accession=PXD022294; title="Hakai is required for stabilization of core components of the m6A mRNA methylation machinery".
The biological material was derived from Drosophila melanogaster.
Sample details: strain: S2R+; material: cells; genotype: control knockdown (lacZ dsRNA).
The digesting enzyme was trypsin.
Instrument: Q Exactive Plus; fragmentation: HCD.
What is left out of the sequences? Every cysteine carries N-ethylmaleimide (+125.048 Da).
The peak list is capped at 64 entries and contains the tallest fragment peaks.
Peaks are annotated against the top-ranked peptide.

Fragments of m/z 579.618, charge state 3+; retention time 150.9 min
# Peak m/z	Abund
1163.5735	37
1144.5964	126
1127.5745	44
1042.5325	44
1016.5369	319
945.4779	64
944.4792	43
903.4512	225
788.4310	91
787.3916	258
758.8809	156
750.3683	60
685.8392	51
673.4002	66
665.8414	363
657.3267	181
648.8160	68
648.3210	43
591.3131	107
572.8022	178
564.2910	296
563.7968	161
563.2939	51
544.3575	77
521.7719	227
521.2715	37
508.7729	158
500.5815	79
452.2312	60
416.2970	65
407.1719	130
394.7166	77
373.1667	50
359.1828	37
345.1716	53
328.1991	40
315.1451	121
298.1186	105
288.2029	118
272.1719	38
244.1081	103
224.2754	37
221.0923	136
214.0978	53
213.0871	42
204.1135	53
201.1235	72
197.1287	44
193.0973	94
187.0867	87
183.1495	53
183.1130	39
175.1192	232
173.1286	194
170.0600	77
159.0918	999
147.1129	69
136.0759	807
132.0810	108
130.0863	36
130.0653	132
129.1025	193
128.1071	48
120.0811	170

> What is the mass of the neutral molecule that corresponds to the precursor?
From (m/z − 1.00728) × 3 we get 1735.832 Da.

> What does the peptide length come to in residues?
It has 13 residues.

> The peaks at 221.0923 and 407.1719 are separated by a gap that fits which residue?
A difference of 186.0796 is observed; it matches tryptophan (W), residue mass 186.0793.

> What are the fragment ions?
y1 +R (175.1192), y2 +L (288.2029), y3 +K (416.2970), y4 +Q (544.3575), y5 +E (673.4002), y6 +D (788.4310), y6++ (394.7166), y7 +D (903.4512), y7++ (452.2312), y8 +L (1016.5369), y8++ (508.7729), y9 +Q (1144.5964), y9++ (572.8022), y10++ +W (665.8414), y11++ +W (758.8809), y12++ +G (787.3916), b2 +YG (221.0923), b3 +W (407.1719), y5-H2O++ (328.1991), y9-NH3 (1127.5745), y9-H2O++ (563.7968), y9-NH3++ (564.2910), y10-NH3++ (657.3267), y11-NH3++ (750.3683), a2 (193.0973), GW internal (244.1081), WQ internal (315.1451), WW-CO internal (345.1716), WW internal (373.1667), imm(Y) (136.0759), imm(W) (159.0918)

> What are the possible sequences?
YGWWQLDDEQKLR
How sure: 99%

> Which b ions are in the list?
b2 and b3.

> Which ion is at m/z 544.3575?
The peak at m/z 544.3575 belongs to y4, i.e. the last 4 residues (QKLR), charge 1+.

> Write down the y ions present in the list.
y1, y2, y3, y4, y5, y6, y7, y8, y9, y10, y11 and y12.